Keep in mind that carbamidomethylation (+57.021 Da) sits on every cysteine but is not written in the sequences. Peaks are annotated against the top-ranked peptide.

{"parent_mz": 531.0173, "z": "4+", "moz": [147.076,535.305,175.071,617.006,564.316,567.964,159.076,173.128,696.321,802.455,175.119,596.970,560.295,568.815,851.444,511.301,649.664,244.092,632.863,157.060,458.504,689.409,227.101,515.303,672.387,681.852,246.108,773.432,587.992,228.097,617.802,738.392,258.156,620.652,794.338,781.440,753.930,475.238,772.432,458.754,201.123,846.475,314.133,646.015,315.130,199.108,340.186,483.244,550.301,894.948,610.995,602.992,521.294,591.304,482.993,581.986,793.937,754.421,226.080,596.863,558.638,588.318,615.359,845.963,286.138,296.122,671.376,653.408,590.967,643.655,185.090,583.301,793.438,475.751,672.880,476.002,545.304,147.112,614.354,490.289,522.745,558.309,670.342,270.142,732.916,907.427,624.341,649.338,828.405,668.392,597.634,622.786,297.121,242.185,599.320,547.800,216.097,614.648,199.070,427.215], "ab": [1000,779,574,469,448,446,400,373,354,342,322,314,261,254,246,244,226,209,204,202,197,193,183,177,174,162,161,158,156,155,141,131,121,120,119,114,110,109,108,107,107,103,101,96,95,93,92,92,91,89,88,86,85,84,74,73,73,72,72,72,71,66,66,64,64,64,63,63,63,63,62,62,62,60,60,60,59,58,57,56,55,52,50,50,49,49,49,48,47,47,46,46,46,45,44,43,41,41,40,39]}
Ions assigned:
ion	m/z
y1	175.119
y4	515.303
y4 2+	258.156
y5	696.321
y7 2+	475.238
y9 2+	560.295
y10 2+	617.802
y11 2+	681.852
y12 2+	738.392
y14 2+	851.444
y14 3+	567.964
y15 2+	894.948
y15 3+	596.970
y16 3+	620.652
b2	175.071
y9-H3PO4 2+	511.301
y10-H3PO4 2+	568.815
y11-H3PO4 2+	632.863
y12-H3PO4 2+	689.409
y13-H3PO4 2+	753.930
y14-H3PO4 2+	802.455
y15-H3PO4 2+	845.963
b2-H2O	157.060
b3-H2O	244.092
b4-H2O	315.130
a2	147.076
SA internal	159.076
SP internal	185.090
PE-CO internal	199.108
PE internal	227.101
SSA-H2O internal	228.097
LK internal	242.185
SSA internal	246.108
DGL internal	286.138
SPE-H2O internal	296.122
SPE internal	314.133
PEL internal	340.186
SPEL internal	427.215
PELKD internal	583.301
y13-H3PO4 2+ M+1	754.421
y15-H3PO4 2+ M+1	846.475
Best match: SSSASPELKDGLPRT(+79.97)PSRR
Certainty: probable
Precursor mass error: +1.2 ppm
Share of listed intensity explained: 57%
Backbone bonds with an ion: 12 of 18
Source protein: Serine/arginine repetitive matrix protein 2 (Srrm2, Q8BTI8)
Location: 1376-1394
Protein's organism: Mus musculus
Order taken from the database: P6-E7, G11-L12, P13-R14, P16-R18

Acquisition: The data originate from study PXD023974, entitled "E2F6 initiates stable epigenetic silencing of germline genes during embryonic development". Origin (species): Mus musculus. Sample details: strain: E14TG2a embryonic stem cells; material: nuclear extract; genotype: control (no tagged E2F6); treatment: anti-HA immunoprecipitation. These spectra were measured on Q Exactive Plus.